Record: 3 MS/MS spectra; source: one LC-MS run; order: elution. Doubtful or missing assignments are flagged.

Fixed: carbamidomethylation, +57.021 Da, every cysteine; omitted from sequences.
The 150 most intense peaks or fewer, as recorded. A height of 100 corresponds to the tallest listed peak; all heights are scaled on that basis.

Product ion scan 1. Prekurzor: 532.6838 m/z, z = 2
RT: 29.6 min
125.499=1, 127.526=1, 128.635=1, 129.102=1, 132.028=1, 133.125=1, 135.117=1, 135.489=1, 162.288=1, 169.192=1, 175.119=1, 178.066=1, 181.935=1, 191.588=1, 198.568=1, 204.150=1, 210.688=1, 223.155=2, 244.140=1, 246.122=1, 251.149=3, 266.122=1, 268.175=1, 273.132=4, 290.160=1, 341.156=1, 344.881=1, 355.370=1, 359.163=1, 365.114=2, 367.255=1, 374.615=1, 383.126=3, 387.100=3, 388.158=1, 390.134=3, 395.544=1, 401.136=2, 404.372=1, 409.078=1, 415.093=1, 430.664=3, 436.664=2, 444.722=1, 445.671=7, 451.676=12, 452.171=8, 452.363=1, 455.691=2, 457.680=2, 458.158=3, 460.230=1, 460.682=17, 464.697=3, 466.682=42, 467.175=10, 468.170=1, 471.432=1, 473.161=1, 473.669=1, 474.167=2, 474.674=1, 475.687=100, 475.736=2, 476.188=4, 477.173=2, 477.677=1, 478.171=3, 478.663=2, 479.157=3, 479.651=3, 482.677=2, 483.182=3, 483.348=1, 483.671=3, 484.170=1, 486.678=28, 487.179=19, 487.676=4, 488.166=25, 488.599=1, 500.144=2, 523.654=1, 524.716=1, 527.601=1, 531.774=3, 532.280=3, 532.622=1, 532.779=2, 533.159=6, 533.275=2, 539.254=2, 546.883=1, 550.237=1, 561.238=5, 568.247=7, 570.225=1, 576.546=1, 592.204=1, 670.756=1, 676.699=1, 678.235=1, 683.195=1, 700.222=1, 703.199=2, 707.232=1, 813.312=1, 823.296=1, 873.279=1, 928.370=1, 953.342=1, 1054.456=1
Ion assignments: none made
Best match: unknown
Precursor neutral mass: 1063.353 Da

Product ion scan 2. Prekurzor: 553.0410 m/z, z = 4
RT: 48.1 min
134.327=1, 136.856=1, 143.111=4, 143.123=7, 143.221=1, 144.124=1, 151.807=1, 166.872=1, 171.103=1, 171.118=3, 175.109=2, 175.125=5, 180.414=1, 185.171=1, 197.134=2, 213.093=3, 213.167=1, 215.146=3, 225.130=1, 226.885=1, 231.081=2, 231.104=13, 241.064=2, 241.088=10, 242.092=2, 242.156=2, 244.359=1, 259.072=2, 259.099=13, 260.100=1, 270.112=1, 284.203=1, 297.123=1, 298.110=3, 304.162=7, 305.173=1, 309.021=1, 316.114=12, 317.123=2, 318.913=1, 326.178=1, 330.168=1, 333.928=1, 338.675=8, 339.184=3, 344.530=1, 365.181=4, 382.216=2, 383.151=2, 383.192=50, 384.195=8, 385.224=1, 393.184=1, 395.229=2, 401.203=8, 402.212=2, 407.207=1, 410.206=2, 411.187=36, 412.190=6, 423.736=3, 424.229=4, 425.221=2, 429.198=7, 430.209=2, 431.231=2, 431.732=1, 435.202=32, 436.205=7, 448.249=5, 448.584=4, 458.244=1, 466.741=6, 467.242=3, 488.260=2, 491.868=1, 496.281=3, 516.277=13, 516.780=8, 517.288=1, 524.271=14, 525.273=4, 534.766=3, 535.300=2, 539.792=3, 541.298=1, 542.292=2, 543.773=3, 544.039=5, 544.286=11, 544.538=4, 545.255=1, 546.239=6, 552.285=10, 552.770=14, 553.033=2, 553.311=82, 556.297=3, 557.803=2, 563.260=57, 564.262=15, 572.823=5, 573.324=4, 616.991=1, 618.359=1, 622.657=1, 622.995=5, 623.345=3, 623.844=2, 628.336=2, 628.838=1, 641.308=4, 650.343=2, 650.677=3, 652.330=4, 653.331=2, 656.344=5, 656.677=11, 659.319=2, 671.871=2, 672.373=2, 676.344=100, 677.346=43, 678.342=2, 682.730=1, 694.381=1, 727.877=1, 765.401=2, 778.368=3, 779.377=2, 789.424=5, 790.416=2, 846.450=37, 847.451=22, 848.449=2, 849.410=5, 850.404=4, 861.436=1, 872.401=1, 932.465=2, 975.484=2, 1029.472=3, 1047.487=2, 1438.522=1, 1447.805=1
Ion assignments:
618.359	y5+
861.436	y7+
431.231	y7++
932.465	y8+
466.741	y8++
516.277	y9++
572.823	y10++
382.216	y10+++
623.345	y11++
671.871	y12++
448.249	y12+++
622.657	y17+++
656.344	y18+++
975.484	y18-NH3++
326.178	b3-H2O+
778.368	b7-H2O+
849.410	b8-H2O+
431.732	y7++ iso1
448.584	y12+++ iso1
467.242	y8++ iso1
516.780	y9++ iso1
573.324	y10++ iso1
623.844	y11++ iso1
672.373	y12++ iso1
779.377	b7-H2O+ iso1
Best match: ELTSLHDAPTIVANESLKDR
Confidence: 0.90
Close rivals: none close
Cleavages seen: 9 of 19
Precursor neutral mass: 2208.135 Da

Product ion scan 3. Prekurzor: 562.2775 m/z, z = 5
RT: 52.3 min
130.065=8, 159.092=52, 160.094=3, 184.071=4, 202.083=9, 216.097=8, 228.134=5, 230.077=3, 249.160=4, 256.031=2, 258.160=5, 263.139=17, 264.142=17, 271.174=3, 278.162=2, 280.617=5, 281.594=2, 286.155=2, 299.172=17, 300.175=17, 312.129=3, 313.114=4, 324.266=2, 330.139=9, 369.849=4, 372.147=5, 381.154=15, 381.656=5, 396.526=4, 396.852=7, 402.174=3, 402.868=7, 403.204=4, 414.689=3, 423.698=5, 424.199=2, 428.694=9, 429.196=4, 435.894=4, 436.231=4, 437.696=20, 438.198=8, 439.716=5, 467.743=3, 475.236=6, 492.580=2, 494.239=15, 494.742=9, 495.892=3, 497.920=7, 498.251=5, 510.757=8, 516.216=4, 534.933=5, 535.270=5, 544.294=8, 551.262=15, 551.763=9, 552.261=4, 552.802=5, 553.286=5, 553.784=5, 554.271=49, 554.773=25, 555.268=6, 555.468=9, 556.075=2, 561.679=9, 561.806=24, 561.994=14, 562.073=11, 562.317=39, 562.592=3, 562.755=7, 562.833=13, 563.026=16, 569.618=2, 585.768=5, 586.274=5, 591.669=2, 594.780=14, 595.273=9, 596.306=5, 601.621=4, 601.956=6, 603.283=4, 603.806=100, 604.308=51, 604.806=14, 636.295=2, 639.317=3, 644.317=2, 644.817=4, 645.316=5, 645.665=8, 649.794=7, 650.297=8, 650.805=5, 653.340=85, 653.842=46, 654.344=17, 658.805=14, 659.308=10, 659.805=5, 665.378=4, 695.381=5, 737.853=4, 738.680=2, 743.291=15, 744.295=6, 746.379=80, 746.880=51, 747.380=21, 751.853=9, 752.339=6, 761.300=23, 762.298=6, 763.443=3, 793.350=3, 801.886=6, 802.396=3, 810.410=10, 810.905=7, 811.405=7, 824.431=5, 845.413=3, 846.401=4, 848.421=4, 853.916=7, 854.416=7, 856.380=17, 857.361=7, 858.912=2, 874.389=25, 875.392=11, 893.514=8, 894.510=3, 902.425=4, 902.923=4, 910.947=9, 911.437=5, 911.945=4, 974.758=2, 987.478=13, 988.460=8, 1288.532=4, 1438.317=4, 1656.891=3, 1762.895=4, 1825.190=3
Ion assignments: none made
Best match: no confident match
Precursor neutral mass: 2806.351 Da

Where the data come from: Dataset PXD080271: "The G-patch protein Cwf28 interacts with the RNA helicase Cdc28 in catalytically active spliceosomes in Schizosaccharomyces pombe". Sample from Schizosaccharomyces pombe. Experimental condition: strain: h- cwf28-TAP::KanMX4; genotype: Cwf28 C-terminally TAP-tagged; material: tandem affinity purification eluate from cells; treatment: bait: Cwf28-TAP; medium: YE + 5S, 32 °C; extract: tandem affinity purification, tryptic digest. Proteins were digested with trypsin. The instrument was LTQ Orbitrap Elite, and the fragmentation method was HCD.